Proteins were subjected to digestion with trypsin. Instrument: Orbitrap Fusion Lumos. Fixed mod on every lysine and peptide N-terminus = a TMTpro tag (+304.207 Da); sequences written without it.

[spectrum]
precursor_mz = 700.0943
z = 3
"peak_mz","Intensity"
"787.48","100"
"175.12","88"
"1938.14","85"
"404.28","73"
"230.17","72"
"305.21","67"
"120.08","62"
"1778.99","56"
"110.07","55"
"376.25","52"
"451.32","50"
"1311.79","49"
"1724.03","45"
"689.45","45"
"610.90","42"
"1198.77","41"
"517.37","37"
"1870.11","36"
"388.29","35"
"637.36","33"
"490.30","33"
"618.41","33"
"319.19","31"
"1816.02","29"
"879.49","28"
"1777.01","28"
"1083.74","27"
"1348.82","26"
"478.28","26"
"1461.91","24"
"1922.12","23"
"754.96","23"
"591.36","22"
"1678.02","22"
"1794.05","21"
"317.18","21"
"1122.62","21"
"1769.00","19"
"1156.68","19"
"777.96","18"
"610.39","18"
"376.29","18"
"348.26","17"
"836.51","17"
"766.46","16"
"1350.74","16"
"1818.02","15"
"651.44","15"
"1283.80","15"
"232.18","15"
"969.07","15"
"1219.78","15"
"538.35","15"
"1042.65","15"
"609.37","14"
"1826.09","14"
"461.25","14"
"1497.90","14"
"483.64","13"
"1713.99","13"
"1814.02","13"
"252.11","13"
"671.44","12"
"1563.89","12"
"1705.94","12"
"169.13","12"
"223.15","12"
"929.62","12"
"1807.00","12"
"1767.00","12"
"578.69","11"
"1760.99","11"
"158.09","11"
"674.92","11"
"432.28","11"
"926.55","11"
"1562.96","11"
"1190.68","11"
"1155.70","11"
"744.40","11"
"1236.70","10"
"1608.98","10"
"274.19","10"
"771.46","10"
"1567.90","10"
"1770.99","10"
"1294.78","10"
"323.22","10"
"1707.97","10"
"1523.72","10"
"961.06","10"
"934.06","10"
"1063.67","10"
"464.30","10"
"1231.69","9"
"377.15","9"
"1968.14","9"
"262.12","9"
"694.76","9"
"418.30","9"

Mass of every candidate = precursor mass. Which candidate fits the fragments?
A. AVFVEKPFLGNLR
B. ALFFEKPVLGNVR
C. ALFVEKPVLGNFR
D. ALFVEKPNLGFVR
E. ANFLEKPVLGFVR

E.

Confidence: confident
Annotation:
- 175.12: y1
- 274.19: y2
- 478.28: y4
- 591.36: y5
- 787.48: y7
- 1219.78: y8
- 610.39: y8++
- 1348.82: y9
- 674.92: y9++
- 1461.91: y10
- 1608.98: y11
- 376.25: b1
- 490.30: b2
- 637.36: b3
- 879.49: b5
- 1311.79: b6
- 1678.02: b10
- 158.09: y1-NH3
- 461.25: y4-NH3
- 348.26: a1
- 609.37: a3
- 1283.80: a6
- 120.08: Imm-F
- 305.21: intact tag